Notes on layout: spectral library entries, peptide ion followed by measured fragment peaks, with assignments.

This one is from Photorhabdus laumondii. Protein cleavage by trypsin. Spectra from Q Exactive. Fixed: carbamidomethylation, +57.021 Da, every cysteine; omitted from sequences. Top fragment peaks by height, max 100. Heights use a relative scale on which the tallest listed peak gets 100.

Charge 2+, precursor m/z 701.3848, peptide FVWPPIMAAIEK
102.056,1 = imm. E
120.081,16 = imm. F
129.103,2 = y1-H2O
130.065,8
130.086,1 = y1-NH3
132.081,4
147.113,5 = y1
159.092,100 = imm. W
170.060,6
183.150,2 = internal PI-CO
187.087,2
211.144,2 = internal PI
219.149,30 = a2
239.118,6
247.144,18 = b2
256.144,9 = internal WP-CO
258.143,2 = y2-H2O
267.113,3
276.155,3 = y2
284.139,6 = internal WP
286.155,2 = internal VW
287.122,3
308.197,4 = internal PPI
315.116,1
344.197,1
360.209,1
387.212,1 = internal IMAA
388.203,3
389.241,1 = y3
413.222,2 = internal PIMA
433.224,4 = b3
436.749,13 = y8++
439.238,3 = internal PPIM
460.278,3 = y4
484.260,5 = internal PIMAA
485.276,59 = y9++
507.280,1
510.277,4 = internal PPIMA
530.276,3 = b4
531.319,4 = y5
553.318,1
569.802,9 = y10-NH3++
578.317,2 = y10++
581.312,10 = internal PPIMAA
597.342,2 = internal PIMAAI
662.355,8 = y6
666.399,2
684.412,1
694.396,10
726.381,2
775.439,4 = y7
807.438,1
823.438,8
824.479,4
841.451,2
872.492,38 = y8
880.471,1
951.540,2 = y9-H2O
969.545,66 = y9
1155.624,9 = y10
Assignment confidence: 99%

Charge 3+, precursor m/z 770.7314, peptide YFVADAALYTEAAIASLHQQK
171.113,4 = internal VA
175.119,2
183.113,5
187.071,4 = internal AD
200.140,45
213.087,2 = internal TE-H2O
215.139,3
219.149,7 = internal FV-CO
228.135,23
231.097,2 = internal TE
247.144,4 = internal FV
256.166,5 = internal AAL
258.109,19 = internal ADA
275.171,3 = y2
277.155,2 = internal LY
283.144,100 = a2
286.139,6 = internal VAD
300.154,3
301.151,2
311.139,71 = b2
329.146,13 = internal ADAA
341.219,5
357.177,4 = internal VADA
371.192,8 = internal DAAL
373.278,3
385.218,4 = y3-H2O
386.203,3 = y3-NH3
399.224,4
403.231,6 = y3
410.208,12 = b3
414.236,3
428.216,7
442.230,11
472.241,3
512.311,5
514.301,3
534.252,3
540.291,19 = y4
555.278,3
578.348,3
605.290,5
648.850,4 = y12++
649.337,4
650.359,3
653.374,6 = y5
668.365,5
673.399,2
686.375,3
688.350,2
700.409,2
704.362,3
720.355,3
721.377,2 = y13-H2O++
730.382,8 = y13++
738.351,2 = b7
740.406,19 = y6
750.933,6
778.418,2 = y14-NH3++
786.922,6 = y14++
793.434,2 = y7-H2O
794.420,2 = y7-NH3
807.482,5
811.442,34 = y7
817.395,4
822.443,5 = y15++
835.385,3
851.430,4 = b8
857.961,3 = y16++
871.997,4
906.411,3
915.478,4 = y17++
916.461,4
922.518,8
924.527,21 = y8
930.521,3
950.994,7 = y18++
951.494,11 = y18++ M+1
958.039,4
977.558,3 = y9-H2O
978.485,2
986.550,34
995.563,22 = y9
1000.526,6 = y19++
1005.499,2
1027.591,45
1034.078,2
1043.092,34
1048.085,2
1066.603,21 = y10
1076.528,2
1104.624,3
1155.686,12
1195.646,14 = y11
1286.726,9
1296.694,28 = y12
1399.802,5
1441.742,3 = y13-H2O
1459.756,26 = y13
1500.855,4
1572.842,7 = y14
Assignment confidence: 99%

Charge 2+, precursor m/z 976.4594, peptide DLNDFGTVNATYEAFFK
136.076,3 = imm. Y
147.113,15 = y1
183.113,5
185.056,4
201.124,100 = a2
202.083,7 = internal ND-CO
228.134,5 = internal LN
229.119,59 = b2
230.077,31 = internal ND
231.060,4
235.108,4 = internal DF-CO
263.103,5 = internal DF
288.134,5 = internal FGT-H2O
294.182,28 = y2
303.171,9
306.145,5 = internal FGT
320.124,4 = internal DFG
325.152,5 = b3-H2O
326.133,3 = b3-NH3
331.167,8
332.124,3
343.162,25 = b3
353.146,5
360.118,4
364.150,4 = internal YEA
371.156,5
377.146,12 = internal NDF
378.127,5
403.161,5
417.140,3
421.173,4 = internal DFGT
423.152,3
440.178,7 = b4-H2O
441.163,10 = b4-NH3
441.250,28 = y3
445.209,10
458.188,50 = b4
465.199,5 = internal ATYE
473.207,5
475.146,4
492.172,8
500.171,5
502.232,6
512.288,36 = y4
517.202,4
518.198,5
542.226,5
543.215,3
559.248,4
560.236,17
577.263,8 = a5
579.241,4
588.225,5
599.248,5
605.257,9 = b5
606.245,4
616.275,6
617.260,6
633.249,4
641.332,23 = y5
645.249,3 = b6-NH3
650.281,5
662.280,5 = b6
727.301,3
728.290,8
739.368,3
745.314,7 = b7-H2O
746.306,8 = b7-NH3
763.328,7 = b7
764.322,3 = b7 M+1
779.340,3
780.334,3
797.345,4
804.393,29 = y6
818.373,3
819.358,3
827.358,5
836.385,3
844.382,6 = b8-H2O
845.382,6 = b8-H2O M+1
889.406,4
905.442,33 = y7
907.432,5
959.447,3
1036.468,4
1037.469,4
1054.487,4
1073.501,7 = y9-NH3
1090.522,84 = y9
1172.562,3 = y10-NH3
1189.590,46 = y10
1290.640,26 = y11
1329.647,11 = y12-H2O
1347.661,86 = y12
1476.711,4 = y13-H2O
1477.721,5 = y13-H2O M+1
1494.729,27 = y13
1609.762,10 = y14
1610.757,12 = y14 M+1
1724.797,6
Assignment confidence: 99%

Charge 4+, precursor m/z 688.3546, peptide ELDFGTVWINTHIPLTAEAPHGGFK
197.129,37
201.087,5 = internal AE
201.124,6 = internal TV
205.097,5 = internal FG
211.144,9 = internal IP
215.139,84 = a2
223.155,5 = internal HI-CO
225.123,33 = b2-H2O
229.118,4 = internal LD
235.107,42 = internal DF-CO
239.114,5 = internal TH
240.134,15
243.134,14 = b2
251.150,7 = internal HI
258.165,4 = internal VW-CO
263.103,15 = internal DF
272.176,9
286.155,10 = internal VW
288.134,9 = internal FGT-H2O
294.181,5 = y2
306.145,7 = internal FGT
312.192,5 = internal PLT
315.203,8
320.124,9 = internal DFG
321.672,11 = y6++
340.150,37 = b3-H2O
352.199,6 = internal THI
353.157,14 = internal NTH
357.191,6 = y7++
358.161,12 = b3
359.208,4
369.250,5
387.203,6 = internal TVW
403.161,14
408.224,15 = y4
421.171,9 = internal DFGT
438.246,5
444.225,6 = internal GTVW
457.230,5 = y9++
459.224,9
466.241,28 = internal INTH
487.219,8 = b4-H2O
502.229,8
507.754,6 = y10++
544.238,7 = b5-H2O
545.290,12
551.332,5
558.278,7
579.326,20
581.797,7
586.356,6
603.818,6 = y12-H2O++
612.823,24 = y12++
624.325,11
627.277,11
634.311,4
638.840,4
642.336,64 = y6
645.282,6 = b6-H2O
652.321,16
663.684,7 = y18+++
669.365,4 = y13++
676.378,4
698.349,4
713.373,29 = y7
726.343,6
737.409,6
738.403,6
748.375,4
751.388,6
765.404,33
824.406,5 = y8-H2O
842.416,26 = y8
845.439,13 = y16++
847.477,5
848.465,4
864.473,9
893.470,5 = y17-NH3++
901.982,18 = y17++
909.456,4
913.452,27 = y9
931.440,5
975.542,6
976.534,6
977.518,4
986.020,4 = y18-H2O++
986.523,7 = y18-H2O++ M+1
987.012,6 = y18-H2O++ M+2
995.022,40 = y18++
1014.501,36 = y10
1022.541,10
1044.552,10 = y19++
1078.529,4
1115.563,6
1123.593,7 = y21++
1127.586,8 = y11
1162.590,9
1206.628,7 = y12-H2O
1224.639,100 = y12
1337.722,9 = y13
Assignment confidence: 99%

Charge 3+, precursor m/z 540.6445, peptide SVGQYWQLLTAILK
114.092,6
120.081,44
129.067,6
129.102,8 = y1-H2O
130.065,21
130.086,3 = y1-NH3
132.081,3
136.076,16 = imm. Y
147.113,12 = y1
157.133,3 = internal AI-CO
159.092,42 = imm. W
159.113,100 = a2
166.086,6
169.061,7
170.061,3
173.093,5 = internal TA
183.149,14
185.129,3 = internal AI
186.087,29 = internal GQ
187.088,7 = internal GQ M+1
187.108,33 = b2
191.082,4
197.129,4 = internal LT-H2O
199.181,6 = internal LL-CO
211.144,3
215.140,2 = internal LT
217.134,6
227.175,5 = internal LL
245.129,3
260.197,17 = y2
261.156,3
268.165,7 = internal LTA-H2O
286.177,14 = internal LTA
298.118,3
304.130,3
310.213,2
315.146,5 = internal WQ
322.156,7
337.151,4
349.151,14 = internal GQY
354.176,2 = b4-H2O
361.169,4
371.266,6
372.188,9 = b4
373.281,9 = y3
381.250,9
399.261,14 = internal LLTA
441.294,4 = y8-H2O++
444.318,11 = y4
472.218,3
478.210,5 = internal QYW
484.351,2
490.224,4
490.913,6
491.251,7
492.280,4
494.332,3
498.746,3
500.213,4
507.245,5
510.298,3
512.343,8
517.239,7 = b5-H2O
518.230,5 = b5-NH3
526.317,3
531.811,3
535.245,17
545.366,41 = y5
555.289,4
557.268,9
604.804,5
613.809,8
621.795,2
622.293,3
630.801,28
639.331,3
640.418,4
658.450,40 = y6
662.333,8
663.300,3
677.345,2
678.350,4
687.344,23
687.844,24
693.334,2 = a6
703.314,4 = b6-H2O
721.333,5 = b6
735.869,10
736.371,12
738.363,2
753.518,3 = y7-H2O
771.534,37 = y7
831.378,3 = b7-H2O
849.393,7 = b7
882.567,12 = y8-NH3
899.591,16 = y8
906.395,2
962.477,3 = b8
1085.665,7 = y9
1248.745,3 = y10
Assignment confidence: 99%

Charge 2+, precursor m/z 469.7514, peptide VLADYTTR
70.066,5
72.082,77 = imm. V
84.045,1
84.082,3
86.097,67 = imm. L/I
88.040,1 = imm. D
101.072,1
102.055,2
110.072,8
112.088,1 = imm. R-NH3
120.081,3
129.103,4
136.076,5 = imm. Y
141.066,1
147.113,3
157.109,1 = y1-H2O
157.134,6 = internal LA-CO
159.077,2 = internal AD-CO
175.119,8 = y1
185.131,5 = internal LA
185.165,100 = a2
187.071,2 = internal AD
213.160,39 = b2
259.140,3 = y2-NH3
276.168,2 = y2
277.164,1
284.197,2 = b3
300.155,2 = internal LAD
303.178,1
350.135,1 = internal ADY
360.190,2 = y3-NH3
377.215,5 = y3
416.262,1
420.215,1 = y7++
441.294,4
451.185,1 = internal ADYT
496.251,1
540.279,30 = y4
655.305,23 = y5
682.318,1
708.329,2 = y6-H2O
709.323,1 = y6-NH3
726.342,88 = y6
839.427,15 = y7
Assignment confidence: 99%